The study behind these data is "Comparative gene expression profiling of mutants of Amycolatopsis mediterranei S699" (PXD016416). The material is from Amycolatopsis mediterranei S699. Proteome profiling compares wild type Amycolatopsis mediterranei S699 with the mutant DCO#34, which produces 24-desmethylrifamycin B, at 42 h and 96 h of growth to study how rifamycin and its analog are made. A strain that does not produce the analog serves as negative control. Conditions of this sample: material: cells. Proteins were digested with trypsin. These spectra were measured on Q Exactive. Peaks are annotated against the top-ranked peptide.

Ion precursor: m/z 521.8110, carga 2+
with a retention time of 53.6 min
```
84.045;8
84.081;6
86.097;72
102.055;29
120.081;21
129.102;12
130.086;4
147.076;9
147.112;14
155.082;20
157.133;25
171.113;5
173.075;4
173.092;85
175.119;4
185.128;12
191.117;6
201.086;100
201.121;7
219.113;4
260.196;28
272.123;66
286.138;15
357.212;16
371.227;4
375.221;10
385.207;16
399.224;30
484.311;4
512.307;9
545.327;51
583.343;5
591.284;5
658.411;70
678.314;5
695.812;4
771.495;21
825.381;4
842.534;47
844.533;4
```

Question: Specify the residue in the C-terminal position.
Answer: That is lysine (K).

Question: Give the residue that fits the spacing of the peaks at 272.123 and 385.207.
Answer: Peak-to-peak difference 113.084; matches leucine or isoleucine (L/I), residue mass 113.084.

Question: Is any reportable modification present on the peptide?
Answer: No, nothing to report.

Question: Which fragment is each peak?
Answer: 147.112 -> y1 +K, 260.196 -> y2 +I, 375.221 -> y3 +D, 545.327 -> y5 +GL, 658.411 -> y6 +L, 771.495 -> y7 +I, 842.534 -> y8 +A, 201.086 -> b2 +AE, 272.123 -> b3 +A, 385.207 -> b4 +I, 129.102 -> y1-H2O, 130.086 -> y1-NH3, 357.212 -> y3-H2O, 173.092 -> a2, 157.133 -> int. AI-CO, 171.113 -> int. LG, 185.128 -> int. AI, 286.138 -> int. GLD, 399.224 -> int. LGLD, 84.045 -> imm(E-H2O), 84.081 -> imm(K-NH3), 86.097 -> imm(L/I), 102.055 -> imm(E)

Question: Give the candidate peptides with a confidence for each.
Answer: AEAILGLDIK (prob. 0.99)

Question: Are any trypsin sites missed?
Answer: None.

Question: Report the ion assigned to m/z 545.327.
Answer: m/z 545.327: y5, the last 5 residues (GLDIK), charge 1+.

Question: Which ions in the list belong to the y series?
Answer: y1, y2, y3, y5, y6, y7 and y8.